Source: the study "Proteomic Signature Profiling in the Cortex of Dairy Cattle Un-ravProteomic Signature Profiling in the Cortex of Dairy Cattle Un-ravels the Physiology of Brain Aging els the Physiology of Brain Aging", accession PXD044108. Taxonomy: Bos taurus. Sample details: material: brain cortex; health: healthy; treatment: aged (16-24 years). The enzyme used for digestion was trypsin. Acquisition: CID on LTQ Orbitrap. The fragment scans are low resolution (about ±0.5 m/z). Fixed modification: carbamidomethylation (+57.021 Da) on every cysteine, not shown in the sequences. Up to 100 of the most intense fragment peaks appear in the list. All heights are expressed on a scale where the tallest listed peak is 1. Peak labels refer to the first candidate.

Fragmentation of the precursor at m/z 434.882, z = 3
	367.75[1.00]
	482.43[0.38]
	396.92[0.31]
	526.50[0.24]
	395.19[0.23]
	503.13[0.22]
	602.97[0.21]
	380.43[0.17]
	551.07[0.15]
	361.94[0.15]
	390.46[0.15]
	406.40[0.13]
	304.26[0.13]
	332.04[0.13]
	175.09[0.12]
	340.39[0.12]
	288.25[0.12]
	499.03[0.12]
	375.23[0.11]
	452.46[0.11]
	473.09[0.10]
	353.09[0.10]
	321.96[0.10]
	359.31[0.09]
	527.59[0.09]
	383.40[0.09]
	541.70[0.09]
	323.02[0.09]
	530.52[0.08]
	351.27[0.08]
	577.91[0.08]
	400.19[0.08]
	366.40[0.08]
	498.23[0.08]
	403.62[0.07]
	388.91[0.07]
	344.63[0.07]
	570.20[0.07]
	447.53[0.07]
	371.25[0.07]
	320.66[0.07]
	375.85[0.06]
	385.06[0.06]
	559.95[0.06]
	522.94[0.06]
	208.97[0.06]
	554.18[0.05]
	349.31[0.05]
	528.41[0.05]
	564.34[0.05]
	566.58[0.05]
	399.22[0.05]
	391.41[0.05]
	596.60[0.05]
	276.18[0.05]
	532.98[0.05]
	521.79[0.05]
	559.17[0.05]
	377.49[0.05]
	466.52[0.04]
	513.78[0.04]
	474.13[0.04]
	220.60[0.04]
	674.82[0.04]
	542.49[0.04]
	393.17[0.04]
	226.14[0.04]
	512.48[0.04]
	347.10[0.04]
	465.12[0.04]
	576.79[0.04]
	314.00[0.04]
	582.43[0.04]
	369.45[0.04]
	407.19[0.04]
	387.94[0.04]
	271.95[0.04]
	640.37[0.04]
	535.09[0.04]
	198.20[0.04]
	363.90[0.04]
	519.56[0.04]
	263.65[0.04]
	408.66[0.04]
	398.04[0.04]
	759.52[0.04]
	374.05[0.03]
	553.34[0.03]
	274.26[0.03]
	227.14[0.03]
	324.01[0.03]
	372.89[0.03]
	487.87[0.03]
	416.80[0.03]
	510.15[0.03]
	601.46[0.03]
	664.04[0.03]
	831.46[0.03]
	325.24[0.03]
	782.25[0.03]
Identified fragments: 175.09 (y1 or a2), 340.39 (b3), 367.75 (y9³⁺), 380.43 (b7-H2O²⁺), 396.92 (y10³⁺), 482.43 (y8²⁺), 526.50 (y4), 527.59 (y4+i), 551.07 (y9²⁺), 553.34 (b5), 640.37 (b6)
ID: DSHVNSHLHTR (prob. 98%)
Elemental formula: C53H83N21O18 | Calculated mass: 1301.6225 Da | Share of listed intensity explained: 31% | From protein: Aminomethyltransferase, mitochondrial (AMT, P25285) | Protein's organism: Bos taurus | Measured neutral mass: 1301.624 Da | Order taken from the database: V4-N5, L8-R11